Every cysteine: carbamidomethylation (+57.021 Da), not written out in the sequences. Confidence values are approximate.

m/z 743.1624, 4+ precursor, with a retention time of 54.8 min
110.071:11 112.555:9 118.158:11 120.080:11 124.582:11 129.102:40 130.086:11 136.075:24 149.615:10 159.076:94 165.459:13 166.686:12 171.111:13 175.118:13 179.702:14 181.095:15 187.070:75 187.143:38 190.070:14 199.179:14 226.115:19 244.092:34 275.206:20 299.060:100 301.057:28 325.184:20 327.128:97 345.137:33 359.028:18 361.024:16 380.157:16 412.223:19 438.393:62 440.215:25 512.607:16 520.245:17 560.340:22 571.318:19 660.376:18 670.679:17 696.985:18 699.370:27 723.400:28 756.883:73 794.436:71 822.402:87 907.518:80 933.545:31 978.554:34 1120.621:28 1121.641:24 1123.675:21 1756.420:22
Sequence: DAGTIAGLNVLRIINEPTAAAIAYGLDKK isolated at M+1
Posterior probability: 0.85
Other contenders: something else - 0.15
Mods: none
Molecular formula: C132H222N36O41
Monoisotopic mass: 2967.6393 Da
Matched intensity: 47%
From protein: Heat shock cognate 71 kDa protein (HSPA8, P11142)
Stretches of unproven order: D1-A2, I5-L8, N9-T18, G25-D27
Peak assignments:
- y2 +KK, 275.206
- y5 +GLD, 560.340
- y6 +Y, 723.400
- y7 +A, 794.436
- y8 +I, 907.518
- y9 +A, 978.554
- y11 +AA, 1120.621
- b2 +DA, 187.070
- b3 +G, 244.092
- b4 +T, 345.137
- b8, 699.370
- y1-H2O, 129.102
- y1-NH3, 130.086
- b4-H2O, 327.128
- b5-H2O, 440.215
- a2, 159.076
- internal GL, 171.111
- immonium Y, 136.075

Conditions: The sample was sourced from Homo sapiens. Digestion protease: trypsin. Ions fragmented via HCD.